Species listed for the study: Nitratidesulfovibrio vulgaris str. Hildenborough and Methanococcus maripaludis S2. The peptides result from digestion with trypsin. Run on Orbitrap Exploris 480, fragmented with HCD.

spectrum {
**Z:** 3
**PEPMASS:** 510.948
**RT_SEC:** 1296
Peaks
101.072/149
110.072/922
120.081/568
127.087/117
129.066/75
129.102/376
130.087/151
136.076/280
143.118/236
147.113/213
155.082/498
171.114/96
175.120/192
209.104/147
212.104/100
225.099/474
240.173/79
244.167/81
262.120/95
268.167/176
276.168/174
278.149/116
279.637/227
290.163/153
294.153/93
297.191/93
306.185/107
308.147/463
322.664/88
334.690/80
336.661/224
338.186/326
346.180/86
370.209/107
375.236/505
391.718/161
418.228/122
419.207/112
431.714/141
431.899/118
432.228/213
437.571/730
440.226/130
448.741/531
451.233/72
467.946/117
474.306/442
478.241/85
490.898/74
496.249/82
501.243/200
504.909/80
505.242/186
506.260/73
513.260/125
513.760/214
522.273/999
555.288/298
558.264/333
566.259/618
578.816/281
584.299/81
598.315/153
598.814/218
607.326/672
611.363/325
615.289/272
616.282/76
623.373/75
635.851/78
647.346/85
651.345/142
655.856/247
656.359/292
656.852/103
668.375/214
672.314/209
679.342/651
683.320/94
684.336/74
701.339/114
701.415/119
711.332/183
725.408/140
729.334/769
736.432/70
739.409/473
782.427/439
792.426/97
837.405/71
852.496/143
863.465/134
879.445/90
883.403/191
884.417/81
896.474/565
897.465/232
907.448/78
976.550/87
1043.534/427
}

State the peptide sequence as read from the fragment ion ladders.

For precursor m/z 510.948 and charge 3+: neutral mass 1529.822 Da.

y ladder (C-terminus first), start = water + proton (19.018):
y1 147.113: +128.095 = K
y2 244.167: +97.054 = P
y4 418.228: +174.061 = a gap (could be A + C, or S + S, in either order)
y5 555.288: +137.060 = H
y6 668.375: +113.087 = L/I
y7 739.409: +71.034 = A
y8 852.496: +113.087 = L/I
MH+ exceeds the last y ion by 678.33, corresponding to a gap of unknown composition

b ladder, starting at 1.007 for a proton, read from the N-terminus:
b2 209.104: +208.097 = a gap (could be A + H, in either order)
b4 451.233: +242.129 = a gap (could be E + L/I, or K + N, in either order)
b5 566.259: +115.026 = D
b6 679.342: +113.083 = L/I
b7 792.426: +113.084 = L/I
b8 863.465: +71.039 = A
b9 976.550: +113.085 = L/I

These singly charged ions give only part of the sequence: [gap 208.097][gap 242.129]DLLALH[gap 174.061]PK. Each L may be isoleucine.

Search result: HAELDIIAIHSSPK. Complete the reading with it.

The gap of 208.097 is HA, calculated 208.096.
The gap of 242.129 is EL, calculated 242.127.
The gap of 174.061 is SS, calculated 174.064.
Calculated mass 1529.820 Da; observed 1529.822 Da.

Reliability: confident, 99%
Fragment ions: 110.072 immonium H, 129.102 y1-H2O, 130.087 y1-NH3, 147.113 y1, 209.104 b2, 244.167 y2, 278.149 y5++, 334.690 y6++, 338.186 int IHS, 370.209 y7++, 418.228 y4, 451.233 b4, 555.288 y5, 566.259 b5, 651.345 y6-NH3, 668.375 y6, 679.342 b6, 739.409 y7, 792.426 b7, 852.496 y8, 863.465 b8, 976.550 b9